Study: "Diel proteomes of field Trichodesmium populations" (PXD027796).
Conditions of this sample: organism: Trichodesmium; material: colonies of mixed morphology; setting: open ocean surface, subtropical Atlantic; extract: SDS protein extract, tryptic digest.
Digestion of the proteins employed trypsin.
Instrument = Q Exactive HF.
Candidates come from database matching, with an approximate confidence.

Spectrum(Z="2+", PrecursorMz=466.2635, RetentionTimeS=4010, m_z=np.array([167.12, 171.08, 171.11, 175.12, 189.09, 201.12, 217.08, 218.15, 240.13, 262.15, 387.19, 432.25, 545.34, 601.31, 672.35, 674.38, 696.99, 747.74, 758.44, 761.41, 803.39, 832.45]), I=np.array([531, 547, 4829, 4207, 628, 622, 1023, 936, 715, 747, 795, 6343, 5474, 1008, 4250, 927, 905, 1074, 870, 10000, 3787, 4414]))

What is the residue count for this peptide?
Length: 9 residues.

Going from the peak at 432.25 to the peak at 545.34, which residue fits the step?
That is a gap of 113.09, so it matches leucine or isoleucine (L/I) (residue mass 113.08).

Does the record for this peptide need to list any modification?
No, there is none to report.

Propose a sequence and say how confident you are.
- VASELGISR (99%)

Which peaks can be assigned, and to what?
175.12 is y1, 262.15 is y2, 432.25 is y4, 545.34 is y5, 674.38 is y6, 761.41 is y7, 832.45 is y8, 171.11 is b2, 387.19 is b4, 240.13 is b3-H2O, 189.09 is internal SE-CO, 201.12 is internal IS, 217.08 is internal SE

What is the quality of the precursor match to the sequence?
Calculated m/z 466.2640 implies an error of -1.1 ppm.